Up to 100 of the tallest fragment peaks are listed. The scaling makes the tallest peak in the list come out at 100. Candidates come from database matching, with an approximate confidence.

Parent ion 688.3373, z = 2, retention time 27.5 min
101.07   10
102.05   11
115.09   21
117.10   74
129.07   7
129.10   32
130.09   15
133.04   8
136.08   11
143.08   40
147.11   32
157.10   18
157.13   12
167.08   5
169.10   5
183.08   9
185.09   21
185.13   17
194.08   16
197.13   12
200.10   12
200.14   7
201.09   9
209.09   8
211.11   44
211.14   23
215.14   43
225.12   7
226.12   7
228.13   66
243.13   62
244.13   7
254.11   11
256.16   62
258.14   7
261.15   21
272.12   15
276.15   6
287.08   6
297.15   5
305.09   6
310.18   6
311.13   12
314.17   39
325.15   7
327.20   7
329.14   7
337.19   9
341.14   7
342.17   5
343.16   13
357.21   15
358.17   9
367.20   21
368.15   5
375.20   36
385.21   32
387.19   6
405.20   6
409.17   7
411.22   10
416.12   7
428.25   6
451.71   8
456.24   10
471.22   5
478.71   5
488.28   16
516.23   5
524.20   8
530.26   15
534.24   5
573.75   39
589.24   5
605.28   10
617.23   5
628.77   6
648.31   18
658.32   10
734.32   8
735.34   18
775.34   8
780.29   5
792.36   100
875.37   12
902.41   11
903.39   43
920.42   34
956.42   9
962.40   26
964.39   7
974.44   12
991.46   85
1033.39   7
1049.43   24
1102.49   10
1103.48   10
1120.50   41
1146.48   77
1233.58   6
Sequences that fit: {"AALEAQGSC[Carbamidomethyl]LNNK": 0.99}
Mods: carbamidomethylation on C9
Monoisotopic mass: 1374.6562 Da
Matched intensity: 62%
Cleavages seen: 11 of 12
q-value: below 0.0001
Organism: Sparus aurata
Observed mass: 1374.660 Da
Stretches of unproven order: none
Annotation:
- 101.07: imm Q
- 102.05: imm E
- 115.09: a2
- 129.10: y1-H2O
- 130.09: y1-NH3
- 133.04: imm C(cam)
- 143.08: b2
- 147.11: y1
- 157.13: internal AL-CO
- 183.08: internal EA-H2O
- 185.13: internal AL
- 200.10: internal AQ
- 200.14: internal LN-CO
- 201.09: internal EA
- 215.14: internal LE-CO
- 225.12: internal LE-H2O
- 228.13: internal LN
- 243.13: internal LE
- 244.13: y2-NH3
- 256.16: b3
- 261.15: y2
- 287.08: internal GSC[Carbamidomethyl]-H2O
- 305.09: internal GSC[Carbamidomethyl]
- 311.13: internal EAQ-H2O
- 314.17: internal ALE
- 329.14: internal EAQ
- 357.21: a4
- 358.17: y3-NH3
- 367.20: b4-H2O
- 375.20: y3
- 385.21: b4
- 428.25: a5
- 451.71: y8-H2O^2
- 456.24: b5
- 488.28: y4
- 648.31: y5
- 735.34: y6
- 775.34: y7-NH3
- 792.36: y7
- 902.41: y8-H2O
- 903.39: y8-NH3
- 920.42: y8
- 974.44: y9-NH3
- 991.46: y9
- 1102.49: y10-H2O
- 1103.48: y10-NH3
- 1120.50: y10
- 1233.58: y11

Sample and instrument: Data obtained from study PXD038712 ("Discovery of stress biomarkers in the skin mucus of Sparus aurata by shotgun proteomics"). The sample was taken from Sparus aurata. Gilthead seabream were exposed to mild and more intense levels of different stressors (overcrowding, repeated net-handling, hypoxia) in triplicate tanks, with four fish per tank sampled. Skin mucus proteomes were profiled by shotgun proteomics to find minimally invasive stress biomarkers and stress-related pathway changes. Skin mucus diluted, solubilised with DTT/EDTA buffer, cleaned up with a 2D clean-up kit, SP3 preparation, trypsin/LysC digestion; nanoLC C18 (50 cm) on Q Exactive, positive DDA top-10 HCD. The proteins had been digested by trypsin. Analysis was carried out on Q Exactive.